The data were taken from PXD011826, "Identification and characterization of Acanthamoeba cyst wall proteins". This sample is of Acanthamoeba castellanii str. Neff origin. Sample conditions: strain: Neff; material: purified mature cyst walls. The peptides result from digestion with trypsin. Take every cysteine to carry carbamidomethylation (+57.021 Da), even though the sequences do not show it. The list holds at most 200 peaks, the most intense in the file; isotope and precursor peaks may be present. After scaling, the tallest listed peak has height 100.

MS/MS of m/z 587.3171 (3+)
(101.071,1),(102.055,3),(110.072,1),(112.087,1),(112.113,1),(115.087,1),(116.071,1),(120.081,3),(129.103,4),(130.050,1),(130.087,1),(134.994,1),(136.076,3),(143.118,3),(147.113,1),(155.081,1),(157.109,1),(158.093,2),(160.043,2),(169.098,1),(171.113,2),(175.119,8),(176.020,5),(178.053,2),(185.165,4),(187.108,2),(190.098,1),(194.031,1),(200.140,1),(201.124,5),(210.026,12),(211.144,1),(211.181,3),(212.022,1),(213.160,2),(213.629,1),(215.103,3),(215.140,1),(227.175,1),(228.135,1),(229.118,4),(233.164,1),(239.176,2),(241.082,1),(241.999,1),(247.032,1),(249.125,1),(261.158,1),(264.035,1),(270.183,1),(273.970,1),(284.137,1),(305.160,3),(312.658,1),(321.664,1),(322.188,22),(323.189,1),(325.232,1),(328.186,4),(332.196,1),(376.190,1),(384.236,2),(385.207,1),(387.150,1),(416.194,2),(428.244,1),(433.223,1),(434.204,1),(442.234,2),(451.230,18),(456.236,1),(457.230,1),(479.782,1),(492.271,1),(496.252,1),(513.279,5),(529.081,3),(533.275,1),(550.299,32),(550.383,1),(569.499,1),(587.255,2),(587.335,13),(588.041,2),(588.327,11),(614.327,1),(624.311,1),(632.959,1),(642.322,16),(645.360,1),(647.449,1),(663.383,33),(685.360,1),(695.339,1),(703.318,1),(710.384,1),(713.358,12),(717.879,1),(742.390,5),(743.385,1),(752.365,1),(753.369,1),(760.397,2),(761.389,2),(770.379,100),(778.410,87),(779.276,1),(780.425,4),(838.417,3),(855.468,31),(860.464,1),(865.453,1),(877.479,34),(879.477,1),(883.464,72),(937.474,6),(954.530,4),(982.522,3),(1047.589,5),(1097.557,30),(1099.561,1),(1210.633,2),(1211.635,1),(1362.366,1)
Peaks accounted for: imm(E) (102.055); imm(R-NH3) (112.087); imm(F) (120.081); int. GL-CO (143.118); y1-H2O (157.109); y1-NH3 (158.093); int. GL (171.113); y1 (175.119); int. LV-CO (185.165); int. VD-CO (187.108); int. NL-CO (200.140); int. DL-CO (201.124); int. LV (213.160); int. VD (215.103); int. NL (228.135); int. DL (229.118); int. GLV (270.183); y2-NH3 (305.160); b5-H2O^2 (312.658); b5^2 (321.664); y2 (322.188); y2+i (323.189); int. LVD (328.186); y5^2 (332.196); int. VEF (376.190); b3 (384.236); int. GLVD (385.207); int. EEAG (387.150); y3-H2O (433.223); y3-NH3 (434.204); b8^2 (442.234); y3 (451.230); int. DLVE (457.230); b4-NH3 (496.252); b4 (513.279); y4-NH3 (533.275); y4 (550.299); a5 (614.327); b5-H2O (624.311); b5 (642.322); y5 (663.383); a6 (685.360); b6 (713.358); b7-H2O (752.365); b7-H2O+i (753.369); y6-H2O (760.397); y6-NH3 (761.389); b7 (770.379); y6 (778.410); a8 (855.468); b8-H2O (865.453); y7 (877.479); b8 (883.464); y9 (1047.589); b10 (1097.557); b11 (1210.633); b11+i (1211.635)
Best hit: RNLEEAGLVDLVEFR, probability 99%
Formula: C77H126N22O25; Calculated monoisotopic mass: 1758.9264 Da; Precursor mass error: +1.7 ppm; Intensity explained: 83%; Protein: O-methyltransferase family 3 protein (ACA1_052800, L8H7B6); Residues: 135-149; Organism: Acanthamoeba castellanii; Neutral mass: 1758.929 Da